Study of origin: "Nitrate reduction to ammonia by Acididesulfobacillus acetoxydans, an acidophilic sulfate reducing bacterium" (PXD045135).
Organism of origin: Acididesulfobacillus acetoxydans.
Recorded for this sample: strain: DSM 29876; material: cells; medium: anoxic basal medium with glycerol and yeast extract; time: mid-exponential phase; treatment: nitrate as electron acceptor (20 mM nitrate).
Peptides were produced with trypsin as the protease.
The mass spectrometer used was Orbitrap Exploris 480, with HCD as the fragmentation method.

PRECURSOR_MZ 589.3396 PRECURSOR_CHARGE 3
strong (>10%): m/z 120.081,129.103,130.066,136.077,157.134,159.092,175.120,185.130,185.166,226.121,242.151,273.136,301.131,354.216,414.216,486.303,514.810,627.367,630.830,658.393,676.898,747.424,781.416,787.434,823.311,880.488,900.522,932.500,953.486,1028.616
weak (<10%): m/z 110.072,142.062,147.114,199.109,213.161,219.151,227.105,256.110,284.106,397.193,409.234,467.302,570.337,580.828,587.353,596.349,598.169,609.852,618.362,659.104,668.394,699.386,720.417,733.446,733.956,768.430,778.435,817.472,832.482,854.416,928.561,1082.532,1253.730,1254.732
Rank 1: NWIVPQKLEATPTIR
Probability correct: 99%
Other contenders: none found
Mods: none
Formula: C81H132N22O22
Calculated mass: 1764.9887 Da
Mass error: +4.7 ppm
Cleavages seen: 10 of 14
Source protein: O-antigen ligase-related protein (DEACI_0241, A0A8S0Y1L6)
Protein's organism: Acididesulfobacillus acetoxydans
Order not shown by the fragments: N1-W2, P5-Q6, P12-I14
Explained peaks:
mz,ion
175.120,y_1
486.303,y_4
587.353,y_5
658.393,y_6
787.434,y_7
900.522,y_8
1028.616,y_9
514.810,y_9++
1253.730,y_11
627.367,y_11++
676.898,y_12++
733.446,y_13++
301.131,b_2
414.216,b_3
618.362,y_11-H2O++
668.394,y_12-NH3++
817.472,y_14-H2O++
284.106,b_2-NH3
397.193,b_3-NH3
273.136,a_2
185.166,int IV-CO
199.109,int TP
213.161,int IV
226.121,int PQ
354.216,int PQK
467.302,int PQKL
159.092,Imm-W
1254.732,y_11 13C